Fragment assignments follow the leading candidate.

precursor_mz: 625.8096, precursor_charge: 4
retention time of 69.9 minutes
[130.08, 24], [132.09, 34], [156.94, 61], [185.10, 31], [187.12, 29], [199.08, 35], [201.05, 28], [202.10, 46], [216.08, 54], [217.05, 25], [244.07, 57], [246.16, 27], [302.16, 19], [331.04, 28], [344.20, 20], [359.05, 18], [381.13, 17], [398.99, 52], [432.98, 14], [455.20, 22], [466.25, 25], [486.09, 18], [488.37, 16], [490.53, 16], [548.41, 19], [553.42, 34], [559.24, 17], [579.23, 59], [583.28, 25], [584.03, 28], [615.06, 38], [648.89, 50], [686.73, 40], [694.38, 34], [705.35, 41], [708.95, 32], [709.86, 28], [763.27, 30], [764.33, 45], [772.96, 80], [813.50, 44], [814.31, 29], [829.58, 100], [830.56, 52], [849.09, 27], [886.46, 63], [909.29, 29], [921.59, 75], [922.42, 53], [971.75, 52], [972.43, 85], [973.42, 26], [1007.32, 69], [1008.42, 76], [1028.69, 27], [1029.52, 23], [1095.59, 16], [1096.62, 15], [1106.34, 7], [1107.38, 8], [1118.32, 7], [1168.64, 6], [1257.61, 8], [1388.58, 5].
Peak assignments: 398.99 [y(6)++], 909.29 [y(7) +L], 455.20 [y(7)++], 1008.42 [y(8) +V], 1095.59 [y(9) +S], 548.41 [y(9)++], 584.03 [y(10)++ +A], 705.35 [y(12)++ +NE], 813.50 [y(14)++ +CL], 849.09 [y(15)++ +A], 344.20 [b(3) +VED], 921.59 [b(17)++], 1388.58 [b(13)-NH3], 694.38 [b(13)-H2O++], 201.05 [a(2)]
Peptide: VEDMSELACLNEASVLHNLKER
Probability: 0.99
Lower-ranked matches: nothing close
Elemental formula: C104H174N30O37S2
Calculated monoisotopic mass: 2499.2098 Da
Precursor error: -0.2 ppm
Share of listed intensity explained: 23%
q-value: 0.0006
Neutral mass: 2499.209 Da
Order not fixed by the main ion series: V1-D3, M4-L7, C9-L10, N11-E12, N18-R22

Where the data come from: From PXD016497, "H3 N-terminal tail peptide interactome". The biological material was derived from Xenopus laevis. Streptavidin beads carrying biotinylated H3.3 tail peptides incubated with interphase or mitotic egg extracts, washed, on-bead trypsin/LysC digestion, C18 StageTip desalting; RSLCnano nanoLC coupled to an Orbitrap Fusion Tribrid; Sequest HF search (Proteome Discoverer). Sample details: material: egg extract; extract: biotinylated H3.3 N-terminal tail peptide pull-down, streptavidin beads. Proteins were cut into peptides with trypsin. Precursor fragmentation: HCD. Fragment m/z values are accurate only to about 0.5.